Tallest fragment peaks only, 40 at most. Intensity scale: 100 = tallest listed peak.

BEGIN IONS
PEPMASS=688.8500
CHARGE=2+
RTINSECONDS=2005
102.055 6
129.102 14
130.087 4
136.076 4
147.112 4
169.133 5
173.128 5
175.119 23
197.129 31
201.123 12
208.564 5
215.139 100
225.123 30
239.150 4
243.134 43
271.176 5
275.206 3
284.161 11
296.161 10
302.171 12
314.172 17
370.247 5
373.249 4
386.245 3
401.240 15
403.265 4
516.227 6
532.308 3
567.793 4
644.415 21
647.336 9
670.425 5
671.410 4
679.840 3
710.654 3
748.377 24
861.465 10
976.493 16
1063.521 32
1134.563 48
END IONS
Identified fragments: 147.11 y1 | 275.21 y2 | 403.27 y3 | 532.31 y4 | 647.34 y5 | 748.38 y6 | 861.47 y7 | 976.49 y8 | 1063.52 y9 | 1134.56 y10 | 243.13 b2 | 314.17 b3 | 516.23 b5 | 129.10 y1-H2O | 130.09 y1-NH3 | 225.12 b2-H2O | 296.16 b3-H2O | 102.06 a1 | 215.14 a2 | 679.84 precursor-H2O^2
First choice: [+42.0106]-SLASDITDEQKK
Est. probability: 0.70
Other possibilities: anything else 0.30

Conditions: The sample was obtained from Homo sapiens. Conditions of this sample: run type: fraction series; material: kidney cortex biopsy, pooled; fraction: gel slice 19. Proteolytic enzyme: trypsin. Spectrometer: Q Exactive HF.